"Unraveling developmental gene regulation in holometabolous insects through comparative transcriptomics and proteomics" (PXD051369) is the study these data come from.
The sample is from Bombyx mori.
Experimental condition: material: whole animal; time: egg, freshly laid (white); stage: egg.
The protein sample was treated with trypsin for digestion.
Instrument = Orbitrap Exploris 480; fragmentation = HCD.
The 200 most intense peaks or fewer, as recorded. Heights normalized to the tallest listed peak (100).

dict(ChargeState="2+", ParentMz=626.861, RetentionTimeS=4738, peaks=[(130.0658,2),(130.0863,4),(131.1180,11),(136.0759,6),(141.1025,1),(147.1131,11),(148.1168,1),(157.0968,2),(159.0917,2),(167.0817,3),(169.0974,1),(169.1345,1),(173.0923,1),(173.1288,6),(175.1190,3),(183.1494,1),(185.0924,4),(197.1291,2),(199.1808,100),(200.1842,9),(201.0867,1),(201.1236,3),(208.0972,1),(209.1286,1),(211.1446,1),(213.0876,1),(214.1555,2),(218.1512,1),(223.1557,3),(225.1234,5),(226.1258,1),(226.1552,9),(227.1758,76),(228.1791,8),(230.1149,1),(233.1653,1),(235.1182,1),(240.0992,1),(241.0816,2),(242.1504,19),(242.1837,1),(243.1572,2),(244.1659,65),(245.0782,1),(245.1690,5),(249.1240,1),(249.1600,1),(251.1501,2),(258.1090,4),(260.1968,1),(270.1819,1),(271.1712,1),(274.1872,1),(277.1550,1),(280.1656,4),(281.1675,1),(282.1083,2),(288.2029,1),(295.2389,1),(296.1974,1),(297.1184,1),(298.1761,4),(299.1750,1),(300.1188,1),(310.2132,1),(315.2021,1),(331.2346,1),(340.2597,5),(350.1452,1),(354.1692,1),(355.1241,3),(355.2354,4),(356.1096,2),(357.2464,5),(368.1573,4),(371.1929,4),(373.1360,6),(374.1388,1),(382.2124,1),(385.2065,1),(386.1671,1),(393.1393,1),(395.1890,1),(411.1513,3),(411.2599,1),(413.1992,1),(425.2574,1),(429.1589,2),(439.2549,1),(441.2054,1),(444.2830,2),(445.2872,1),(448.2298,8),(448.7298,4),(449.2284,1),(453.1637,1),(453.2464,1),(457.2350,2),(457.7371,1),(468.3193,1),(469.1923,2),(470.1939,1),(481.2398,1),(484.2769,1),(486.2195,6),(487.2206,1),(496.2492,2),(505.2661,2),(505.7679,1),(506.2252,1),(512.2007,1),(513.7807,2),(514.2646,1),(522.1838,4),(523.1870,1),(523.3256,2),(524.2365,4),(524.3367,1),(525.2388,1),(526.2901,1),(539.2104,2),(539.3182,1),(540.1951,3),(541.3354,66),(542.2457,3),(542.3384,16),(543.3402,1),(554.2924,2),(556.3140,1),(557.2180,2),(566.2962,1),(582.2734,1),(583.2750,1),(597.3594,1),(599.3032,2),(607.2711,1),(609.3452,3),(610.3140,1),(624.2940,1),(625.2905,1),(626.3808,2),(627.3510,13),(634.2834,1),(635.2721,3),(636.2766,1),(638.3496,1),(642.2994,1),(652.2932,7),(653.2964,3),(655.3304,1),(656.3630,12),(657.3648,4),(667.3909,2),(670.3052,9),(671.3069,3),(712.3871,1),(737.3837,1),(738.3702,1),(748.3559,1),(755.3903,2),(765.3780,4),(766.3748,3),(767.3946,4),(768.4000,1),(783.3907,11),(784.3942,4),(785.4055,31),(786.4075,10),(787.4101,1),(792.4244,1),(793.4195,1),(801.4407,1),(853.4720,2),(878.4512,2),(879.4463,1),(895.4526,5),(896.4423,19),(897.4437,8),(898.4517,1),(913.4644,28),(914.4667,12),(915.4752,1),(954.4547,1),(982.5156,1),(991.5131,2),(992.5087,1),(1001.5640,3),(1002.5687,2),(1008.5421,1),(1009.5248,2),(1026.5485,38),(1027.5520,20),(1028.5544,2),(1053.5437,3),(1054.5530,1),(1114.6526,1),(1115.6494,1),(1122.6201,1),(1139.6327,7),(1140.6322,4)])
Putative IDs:
- ILLQEDPSLPK	firm
Modified residues: none; Calculated monoisotopic mass: 1251.7075 Da; Backbone bonds with an ion: 10 of 10; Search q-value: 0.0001; Residues whose order the peaks leave open: none
Assignments: 147.1131 is y1 | 244.1659 is y2 | 357.2464 is y3 | 444.2830 is y4 | 541.3354 is y5 | 271.1712 is y5^2+ | 656.3630 is y6 | 785.4055 is y7 | 913.4644 is y8 | 457.2350 is y8^2+ | 1026.5485 is y9 | 513.7807 is y9^2+ | 1139.6327 is y10 | 227.1758 is b2 | 340.2597 is b3 | 468.3193 is b4 | 597.3594 is b5 | 712.3871 is b6 | 130.0863 is y1-17 | 226.1552 is y2-18 | 523.3256 is y5-18 | 638.3496 is y6-18 | 767.3946 is y7-18 | 895.4526 is y8-18 | 896.4423 is y8-17 | 448.2298 is y8-18^2+ | 1008.5421 is y9-18 | 1009.5248 is y9-17 | 505.2661 is y9-17^2+ | 199.1808 is a2 | 157.0968 is internal PS-28 | 167.0817 is internal PS-18 | 173.1288 is internal SL-28 | 183.1494 is internal LP-28 | 185.0924 is internal PS | 201.1236 is internal SL | 211.1446 is internal LP | 213.0876 is internal DP | 214.1555 is internal LQ-28 | 230.1149 is internal QE-28 | 240.0992 is internal QE-18 | 242.1504 is internal LQ | 245.0782 is internal ED | 258.1090 is internal QE | 280.1656 is internal PSL-18 | 282.1083 is internal DPS-18 | 298.1761 is internal PSL | 300.1188 is internal DPS | 355.1241 is internal QED-18 | 355.2354 is internal LLQ | 371.1929 is internal LQE | 373.1360 is internal QED | 429.1589 is internal EDPS | 484.2769 is internal LLQE | 486.2195 is internal LQED | 148.1168 is y1 iso1 | 200.1842 is a2 iso1 | 228.1791 is b2 iso1 | 245.1690 is y2 iso1 | 281.1675 is internal PSL-18 iso1 | 374.1388 is internal QED iso1 | 445.2872 is y4 iso1 | 448.7298 is y8-18^2+ iso1 | 449.2284 is y8-18^2+ iso2 | 457.7371 is y8^2+ iso1 | 487.2206 is internal LQED iso1 | 505.7679 is y9-17^2+ iso1 | 542.3384 is y5 iso1 | 543.3402 is y5 iso2 | 657.3648 is y6 iso1 | 768.4000 is y7-18 iso1 | 786.4075 is y7 iso1 | 787.4101 is y7 iso2 | 897.4437 is y8-17 iso1 | 898.4517 is y8-17 iso2 | 914.4667 is y8 iso1 | 915.4752 is y8 iso2 | 1027.5520 is y9 iso1 | 1028.5544 is y9 iso2 | 1140.6322 is y10 iso1